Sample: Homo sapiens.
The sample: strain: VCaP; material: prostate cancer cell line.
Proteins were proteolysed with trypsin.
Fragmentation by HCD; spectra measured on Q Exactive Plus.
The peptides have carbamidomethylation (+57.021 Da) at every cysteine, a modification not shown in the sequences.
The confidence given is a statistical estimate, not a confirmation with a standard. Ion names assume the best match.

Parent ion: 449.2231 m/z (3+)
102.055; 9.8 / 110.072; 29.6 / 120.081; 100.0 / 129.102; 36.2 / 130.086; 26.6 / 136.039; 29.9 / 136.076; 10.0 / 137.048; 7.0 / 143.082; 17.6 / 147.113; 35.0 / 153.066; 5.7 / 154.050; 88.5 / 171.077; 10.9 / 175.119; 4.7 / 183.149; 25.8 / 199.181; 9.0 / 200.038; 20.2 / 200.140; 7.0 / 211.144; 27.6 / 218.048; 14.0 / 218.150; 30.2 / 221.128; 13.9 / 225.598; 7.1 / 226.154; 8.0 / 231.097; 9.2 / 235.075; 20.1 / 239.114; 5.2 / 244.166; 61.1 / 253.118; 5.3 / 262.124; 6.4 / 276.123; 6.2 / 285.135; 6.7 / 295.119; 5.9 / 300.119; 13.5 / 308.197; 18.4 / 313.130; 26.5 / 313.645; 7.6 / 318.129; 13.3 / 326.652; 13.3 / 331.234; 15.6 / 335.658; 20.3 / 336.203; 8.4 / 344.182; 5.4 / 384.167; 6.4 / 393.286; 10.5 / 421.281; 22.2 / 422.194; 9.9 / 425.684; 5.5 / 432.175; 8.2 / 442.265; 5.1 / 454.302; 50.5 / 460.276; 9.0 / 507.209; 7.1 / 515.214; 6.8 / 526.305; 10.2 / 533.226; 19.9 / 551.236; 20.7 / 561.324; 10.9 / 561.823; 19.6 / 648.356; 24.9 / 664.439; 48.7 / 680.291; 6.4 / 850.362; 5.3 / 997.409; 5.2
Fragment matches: no assignments
Hits: unassigned